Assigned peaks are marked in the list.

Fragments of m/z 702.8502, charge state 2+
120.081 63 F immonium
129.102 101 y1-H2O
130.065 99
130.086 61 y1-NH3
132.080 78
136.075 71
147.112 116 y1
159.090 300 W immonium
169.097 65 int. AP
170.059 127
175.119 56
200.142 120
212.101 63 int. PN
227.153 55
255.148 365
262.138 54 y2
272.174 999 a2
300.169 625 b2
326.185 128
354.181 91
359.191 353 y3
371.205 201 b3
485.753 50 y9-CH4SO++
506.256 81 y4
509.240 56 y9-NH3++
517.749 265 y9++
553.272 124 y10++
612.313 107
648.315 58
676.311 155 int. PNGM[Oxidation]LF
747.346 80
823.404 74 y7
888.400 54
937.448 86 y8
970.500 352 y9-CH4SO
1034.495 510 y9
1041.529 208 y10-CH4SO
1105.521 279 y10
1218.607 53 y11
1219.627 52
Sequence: WLAPNGM[Oxidation]LFPDK
ID confidence: confident, 99%
Modifications: oxidation on M7; Theoretical neutral mass: 1403.6908 Da; Matched intensity: 77%; Bond coverage: 9 of 11; Source protein: Protein arginine N-methyltransferase 1 (prmt-1, Q9U2X0); Location: 161-172; Protein's organism: Caenorhabditis elegans; Observed mass: 1403.686 Da

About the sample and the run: Taxonomy: Caenorhabditis elegans. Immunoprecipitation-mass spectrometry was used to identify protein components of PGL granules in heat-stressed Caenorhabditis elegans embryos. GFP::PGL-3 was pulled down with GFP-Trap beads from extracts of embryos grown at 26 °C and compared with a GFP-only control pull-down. Conditions of this sample: material: embryos; treatment: heat stress (26 °C); extract: GFP-Trap immunoprecipitation. For digestion, trypsin was used. Instrument: Orbitrap Exploris 480 (fragmentation by HCD).